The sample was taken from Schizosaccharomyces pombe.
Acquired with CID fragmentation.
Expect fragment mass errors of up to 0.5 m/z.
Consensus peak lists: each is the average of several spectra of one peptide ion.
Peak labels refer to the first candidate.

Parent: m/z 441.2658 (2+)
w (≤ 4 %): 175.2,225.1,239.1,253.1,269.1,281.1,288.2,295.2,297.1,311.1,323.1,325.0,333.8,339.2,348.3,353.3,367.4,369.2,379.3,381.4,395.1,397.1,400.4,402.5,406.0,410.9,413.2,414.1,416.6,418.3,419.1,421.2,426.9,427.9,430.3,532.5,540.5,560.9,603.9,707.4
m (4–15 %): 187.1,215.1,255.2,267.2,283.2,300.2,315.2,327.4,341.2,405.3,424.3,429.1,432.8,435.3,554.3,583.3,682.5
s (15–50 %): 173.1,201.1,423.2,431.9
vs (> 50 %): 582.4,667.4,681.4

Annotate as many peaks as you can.
175.2 y1 +R, 288.2 y2 +L, 435.3 y3 +F, 582.4 y4 +F, 681.4 y5 +V, 341.2 y5(2+), 201.1 b2 +SL, 300.2 b3 +V, 707.4 b6 +FFL, 418.3 y3-NH3, 173.1 a2, 583.3 y4 13C, 682.5 y5 13C

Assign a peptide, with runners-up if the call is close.
SLVFFLR
Posterior probability: 0.98
Next best: n/a

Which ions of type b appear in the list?
b2, b3 and b6.

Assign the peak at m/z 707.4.
The annotation at m/z 707.4 is b6, which stands for the first 6 residues (SLVFFL), charge 1+.

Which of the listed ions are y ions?
y1, y2, y3, y4 and y5.

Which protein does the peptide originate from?
Putative cargo-transport protein ypp1 (ypp1, O94441), residues 347 to 353.